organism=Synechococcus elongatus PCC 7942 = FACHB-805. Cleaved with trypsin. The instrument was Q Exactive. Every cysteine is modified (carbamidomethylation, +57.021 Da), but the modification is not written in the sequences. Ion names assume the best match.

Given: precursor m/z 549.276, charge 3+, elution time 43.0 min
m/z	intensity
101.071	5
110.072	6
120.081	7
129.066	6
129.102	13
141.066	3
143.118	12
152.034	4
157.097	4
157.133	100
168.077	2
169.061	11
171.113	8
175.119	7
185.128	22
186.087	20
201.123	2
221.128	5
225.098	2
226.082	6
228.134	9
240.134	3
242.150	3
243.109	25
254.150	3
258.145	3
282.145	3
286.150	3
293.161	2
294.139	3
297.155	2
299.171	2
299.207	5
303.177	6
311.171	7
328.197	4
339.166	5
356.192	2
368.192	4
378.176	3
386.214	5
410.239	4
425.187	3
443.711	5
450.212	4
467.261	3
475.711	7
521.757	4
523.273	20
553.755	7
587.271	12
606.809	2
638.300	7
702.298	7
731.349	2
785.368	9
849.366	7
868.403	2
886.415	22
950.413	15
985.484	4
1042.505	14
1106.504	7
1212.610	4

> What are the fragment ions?
175.119 y1+ | 303.177 y2+ | 450.212 y3+ | 587.271 y4+ | 294.139 y4++ | 702.298 y5+ | 849.366 y6+ | 425.187 y6++ | 950.413 y7+ | 475.711 y7++ | 1106.504 y9+ | 553.755 y9++ | 731.349 y13++ | 185.128 b2+ | 242.150 b3+ | 286.150 y2-NH3+ | 386.214 y3-CH4SO+ | 523.273 y4-CH4SO+ | 638.300 y5-CH4SO+ | 785.368 y6-CH4SO+ | 886.415 y7-CH4SO+ | 443.711 y7-CH4SO++ | 985.484 y8-CH4SO+ | 1042.505 y9-CH4SO+ | 521.757 y9-CH4SO++ | 1212.610 y11-CH4SO+ | 157.133 a2+ | 129.102 int. GV-CO | 143.118 int. IG-CO | 157.097 int. GV | 171.113 int. IG | 186.087 int. GQ | 201.123 int. VT | 228.134 int. GLG | 240.134 int. GVT-H2O | 243.109 int. GQG | 258.145 int. GVT | 299.171 int. IGQ | 356.192 int. IGQG | 101.071 imm(Q) | 110.072 imm(H) | 120.081 imm(F)

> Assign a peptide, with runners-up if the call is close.
AIGQGLGVTFDHM[Oxidation]QR (prob. 0.99)